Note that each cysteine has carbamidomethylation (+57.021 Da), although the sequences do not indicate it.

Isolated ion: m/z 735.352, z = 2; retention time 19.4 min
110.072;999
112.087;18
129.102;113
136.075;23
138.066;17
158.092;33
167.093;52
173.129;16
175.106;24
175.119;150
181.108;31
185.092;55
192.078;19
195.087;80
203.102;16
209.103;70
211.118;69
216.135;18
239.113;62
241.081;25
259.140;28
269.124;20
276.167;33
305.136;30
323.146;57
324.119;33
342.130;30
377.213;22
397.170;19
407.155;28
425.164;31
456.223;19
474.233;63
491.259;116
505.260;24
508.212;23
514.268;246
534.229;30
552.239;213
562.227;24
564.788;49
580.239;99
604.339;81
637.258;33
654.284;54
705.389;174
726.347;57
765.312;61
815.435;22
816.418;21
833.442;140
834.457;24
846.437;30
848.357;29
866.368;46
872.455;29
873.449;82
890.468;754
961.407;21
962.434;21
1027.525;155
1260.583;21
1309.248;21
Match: [-17.0265]-QETTHGQTINTTR
Posterior probability: 99%
Other possibilities: none
PTMs: cyclisation to pyroglutamate on the N-terminus | Formula: C59H96N20O24 | Backbone bonds with an ion: 11 of 12 | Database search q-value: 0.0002 | Source protein: Filaggrin-2 (FLG2, Q5D862) | Position in protein: 1236-1248 | Neutral mass: 1468.689 Da
Annotated peaks:
y1	175.119
y2	276.167
y3	377.213
y4	491.259
y5	604.339
y6	705.389
y7	833.442
y8	890.468
y9	1027.525
y9 2+	514.268
y10 2+	564.788
b2	241.081
b3	342.130
b5	580.239
b6	637.258
b7	765.312
b8	866.368
y1-NH3	158.092
y2-NH3	259.140
y4-NH3	474.233
y7-H2O	815.435
y7-NH3	816.418
y8-H2O	872.455
y8-NH3	873.449
y9-H2O 2+	505.260
b3-H2O	324.119
b4-H2O	425.164
b5-H2O	562.227
b8-H2O	848.357
b9-NH3	962.434
a5	552.239
parent-H2O 2+	726.347
int(HG-CO)	167.093
int(TT-CO)	175.106
int(TT-H2O)	185.092
int(HG)	195.087
int(TT)	203.102
int(TH-CO)	211.118
int(TH)	239.113
int(HGQ)	323.146
immonium H	110.072
immonium R-NH3	112.087

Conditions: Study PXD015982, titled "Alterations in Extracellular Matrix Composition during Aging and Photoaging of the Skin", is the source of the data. This one is from Homo sapiens. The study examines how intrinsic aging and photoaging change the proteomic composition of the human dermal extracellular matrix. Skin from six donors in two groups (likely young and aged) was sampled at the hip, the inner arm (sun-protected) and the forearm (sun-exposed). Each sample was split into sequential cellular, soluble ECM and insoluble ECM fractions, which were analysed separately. Digestion: trypsin. The peptides were measured on LTQ Orbitrap Velos.